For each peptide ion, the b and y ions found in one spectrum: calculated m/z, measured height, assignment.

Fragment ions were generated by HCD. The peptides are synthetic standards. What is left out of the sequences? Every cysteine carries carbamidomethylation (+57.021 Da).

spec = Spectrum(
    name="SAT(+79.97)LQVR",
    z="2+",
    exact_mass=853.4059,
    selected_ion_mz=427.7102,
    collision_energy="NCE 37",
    peak_list={159.076: (24, "b2"), 175.119: (42, "y1"), 258.169: (5, "y4^2"), 274.187: (33, "y2"), 340.090: (5, "b3"), 402.246: (100, "y3"), 515.330: (82, "y4")}
)

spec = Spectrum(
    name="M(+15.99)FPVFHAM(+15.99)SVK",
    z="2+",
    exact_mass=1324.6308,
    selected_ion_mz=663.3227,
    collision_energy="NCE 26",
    peak_list={147.113: (5, "y1"), 246.181: (1, "y2"), 295.111: (33, "b2"), 333.213: (2, "y3"), 392.164: (4, "b3"), 418.210: (1, "y7^2"), 480.249: (2, "y4"), 491.232: (6, "b4"), 516.271: (100, "y9^2"), 540.736: (2, "b9^2"), 551.286: (6, "y5"), 589.805: (6, "y10^2"), 638.301: (2, "b5"), 688.345: (11, "y6"), 775.360: (2, "b6"), 835.413: (17, "y7"), 934.482: (4, "y8"), 993.432: (2, "b8"), 1031.534: (83, "y9"), 1080.464: (1, "b9"), 1178.603: (3, "y10"), 1179.533: (3, "b10")}
)

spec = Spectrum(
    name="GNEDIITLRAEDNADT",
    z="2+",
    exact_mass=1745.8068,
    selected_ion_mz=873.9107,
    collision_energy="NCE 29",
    peak_list={120.066: (10, "y1"), 172.072: (49, "b2"), 235.092: (20, "y2"), 301.114: (35, "b3"), 306.130: (3, "y3"), 416.141: (83, "b4"), 420.173: (3, "y4"), 529.225: (62, "b5"), 535.199: (2, "y5"), 642.309: (13, "b6"), 664.328: (1, "b12^2"), 735.279: (1, "y7"), 743.357: (8, "b7"), 756.868: (5, "b14^2"), 814.382: (2, "b15^2"), 891.380: (35, "y8"), 1004.464: (32, "y9"), 1012.542: (24, "b9"), 1083.579: (9, "b10"), 1105.512: (98, "y10"), 1212.622: (34, "b11"), 1218.596: (100, "y11"), 1327.649: (24, "b12"), 1331.680: (19, "y12"), 1441.692: (11, "b13"), 1446.707: (16, "y13"), 1512.729: (8, "b14"), 1575.750: (3, "y14"), 1627.756: (2, "b15")}
)

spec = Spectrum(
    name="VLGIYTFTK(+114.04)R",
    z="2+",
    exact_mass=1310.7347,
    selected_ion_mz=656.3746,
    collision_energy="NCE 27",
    peak_list={175.119: (5, "y1"), 213.160: (21, "b2"), 270.181: (36, "b3"), 383.265: (12, "b4"), 417.257: (2, "y2"), 465.246: (9, "y6^2"), 518.305: (10, "y3"), 521.788: (3, "y7^2"), 546.329: (2, "b5"), 550.298: (13, "y8^2"), 606.840: (11, "y9^2"), 647.376: (7, "b6"), 665.373: (19, "y4"), 766.421: (41, "y5"), 929.484: (100, "y6"), 1042.568: (7, "y7"), 1099.589: (52, "y8")}
)

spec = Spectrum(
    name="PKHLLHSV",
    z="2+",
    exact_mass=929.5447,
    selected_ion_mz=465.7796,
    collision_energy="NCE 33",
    peak_list={118.086: (34, "y1"), 205.118: (52, "y2"), 226.155: (74, "b2"), 342.177: (77, "y3"), 353.206: (36, "y6^2"), 363.724: (53, "b6^2"), 407.240: (44, "b7^2"), 417.253: (13, "y7^2"), 455.261: (46, "y4"), 476.298: (13, "b4"), 568.345: (29, "y5"), 589.382: (11, "b5"), 705.404: (100, "y6"), 726.441: (14, "b6"), 833.499: (24, "y7")}
)

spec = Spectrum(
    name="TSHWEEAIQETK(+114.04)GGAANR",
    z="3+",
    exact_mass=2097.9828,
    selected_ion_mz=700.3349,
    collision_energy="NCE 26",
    peak_list={289.162: (4, "y2"), 326.146: (21, "b3"), 360.199: (10, "y3"), 394.212: (12, "y7^2"), 421.177: (6, "b7^2"), 431.236: (6, "y4"), 444.736: (27, "y8^2"), 477.719: (5, "b8^2"), 488.258: (21, "y5"), 509.257: (9, "y9^2"), 512.225: (10, "b4"), 541.749: (7, "b9^2"), 545.279: (100, "y6"), 573.286: (12, "y10^2"), 606.270: (11, "b10^2"), 629.829: (5, "y11^2"), 641.268: (9, "b5"), 665.347: (4, "y12^2"), 729.868: (5, "y13^2"), 770.310: (14, "b6"), 777.863: (15, "b12^2"), 787.417: (33, "y7"), 794.390: (15, "y14^2"), 806.374: (8, "b13^2"), 841.348: (47, "b7"), 887.429: (28, "y15^2"), 888.465: (28, "y8"), 905.921: (4, "b16^2"), 954.432: (43, "b8"), 999.475: (6, "y17^2"), 1017.507: (29, "y9"), 1082.490: (15, "b9"), 1145.566: (16, "y10"), 1211.533: (15, "b10"), 1312.580: (10, "b11")}
)

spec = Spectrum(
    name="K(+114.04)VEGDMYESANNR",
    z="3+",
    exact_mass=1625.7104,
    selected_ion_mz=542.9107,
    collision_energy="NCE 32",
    peak_list={175.119: (5, "y1"), 237.625: (1, "y4^2"), 281.141: (2, "y5^2"), 289.162: (5, "y2"), 342.214: (6, "b2"), 403.205: (21, "y3"), 471.256: (5, "b3"), 474.242: (27, "y4"), 561.274: (100, "y5"), 643.305: (24, "b5"), 690.317: (63, "y6"), 774.345: (53, "b6"), 853.380: (12, "y7"), 937.408: (12, "b7"), 1066.451: (1, "b8")}
)

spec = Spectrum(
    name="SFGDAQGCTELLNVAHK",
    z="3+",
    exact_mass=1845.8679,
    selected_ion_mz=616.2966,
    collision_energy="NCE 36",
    peak_list={147.113: (23, "y1"), 235.108: (76, "b2"), 284.172: (100, "y2"), 292.129: (22, "b3"), 355.209: (73, "y3"), 407.156: (12, "b4"), 454.277: (43, "y4"), 478.193: (6, "b5"), 568.320: (86, "y5"), 592.808: (7, "y10^2"), 606.252: (9, "b6"), 621.319: (5, "y11^2"), 681.404: (87, "y6"), 794.488: (73, "y7"), 806.891: (8, "y15^2"), 923.531: (36, "y8"), 1024.579: (49, "y9"), 1184.609: (17, "y10"), 1241.631: (72, "y11")}
)

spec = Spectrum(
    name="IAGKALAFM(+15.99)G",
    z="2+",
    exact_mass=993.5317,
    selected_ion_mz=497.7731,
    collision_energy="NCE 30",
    peak_list={185.128: (73, "b2"), 223.075: (100, "y2"), 242.150: (4, "b3"), 370.143: (29, "y3"), 370.245: (13, "b4"), 386.739: (17, "b8^2"), 441.180: (11, "y4"), 441.282: (35, "b5"), 460.257: (7, "b9^2"), 554.264: (6, "y5"), 554.366: (22, "b6"), 625.301: (4, "y6"), 625.403: (40, "b7"), 753.396: (2, "y7"), 772.472: (92, "b8"), 810.418: (65, "y8"), 881.455: (63, "y9")}
)

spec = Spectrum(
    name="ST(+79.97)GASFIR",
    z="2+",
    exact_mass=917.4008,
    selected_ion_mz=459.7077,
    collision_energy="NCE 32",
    peak_list={175.119: (21, "y1"), 261.655: (2, "y4^2"), 269.053: (4, "b2"), 288.203: (14, "y2"), 297.174: (2, "y5^2"), 326.075: (2, "b3"), 435.271: (32, "y3"), 522.303: (100, "y4"), 593.341: (53, "y5"), 650.362: (68, "y6")}
)

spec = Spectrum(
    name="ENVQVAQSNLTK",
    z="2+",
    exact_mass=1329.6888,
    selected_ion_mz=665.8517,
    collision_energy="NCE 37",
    peak_list={147.113: (11, "y1"), 244.093: (100, "b2"), 248.160: (27, "y2"), 343.161: (23, "b3"), 361.245: (15, "y3"), 471.220: (6, "b4"), 475.287: (16, "y4"), 544.309: (4, "y10^2"), 562.320: (36, "y5"), 570.288: (3, "b5"), 690.378: (15, "y6"), 761.415: (57, "y7"), 860.484: (31, "y8"), 988.542: (10, "y9"), 1087.611: (4, "y10")}
)

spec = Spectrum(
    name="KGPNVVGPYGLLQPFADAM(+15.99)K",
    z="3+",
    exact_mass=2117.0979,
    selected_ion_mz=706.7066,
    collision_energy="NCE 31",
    peak_list={147.113: (4, "y1"), 294.148: (7, "y2"), 349.663: (1, "y6^2"), 365.185: (10, "y3"), 375.219: (5, "b8^2"), 398.189: (26, "y7^2"), 456.751: (3, "b9^2"), 480.212: (9, "y4"), 485.261: (13, "b10^2"), 496.288: (6, "b5"), 541.803: (5, "b11^2"), 551.249: (13, "y5"), 595.356: (9, "b6"), 598.345: (2, "b12^2"), 652.378: (15, "b7"), 698.318: (12, "y6"), 795.371: (100, "y7"), 912.494: (8, "b9"), 923.429: (7, "y8"), 969.515: (68, "b10"), 1036.513: (5, "y9"), 1082.599: (66, "b11"), 1195.683: (18, "b12"), 1323.742: (8, "b13")}
)